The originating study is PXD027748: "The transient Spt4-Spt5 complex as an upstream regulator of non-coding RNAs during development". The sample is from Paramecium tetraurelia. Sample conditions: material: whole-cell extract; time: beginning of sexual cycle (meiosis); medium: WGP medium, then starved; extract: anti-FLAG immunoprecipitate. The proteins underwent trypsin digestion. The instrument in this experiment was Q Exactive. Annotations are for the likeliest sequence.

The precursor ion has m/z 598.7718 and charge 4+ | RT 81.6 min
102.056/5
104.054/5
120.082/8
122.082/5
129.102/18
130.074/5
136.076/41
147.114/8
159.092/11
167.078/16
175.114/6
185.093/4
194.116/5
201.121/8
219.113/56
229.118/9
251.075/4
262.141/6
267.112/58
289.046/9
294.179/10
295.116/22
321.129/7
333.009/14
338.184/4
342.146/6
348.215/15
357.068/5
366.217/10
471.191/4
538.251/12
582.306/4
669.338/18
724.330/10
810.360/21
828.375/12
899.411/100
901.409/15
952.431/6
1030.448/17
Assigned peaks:
147.11,y1 +K
294.18,y2 +F
538.25,y4 +DE
724.33,y5 +W
952.43,y16^2+
129.10,y1-H2O
342.15,b3-H2O
471.19,b4-H2O
102.06,a1
104.05,imm(M)
120.08,imm(F)
136.08,imm(Y)
159.09,imm(W)
Interpretation: EMVEYADKDKDGSLSWDEFK
Confidence: highly likely
Modifications: none
Monoisotopic mass: 2391.0577 Da
Explained intensity: 24%
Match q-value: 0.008
Measured neutral mass: 2391.058 Da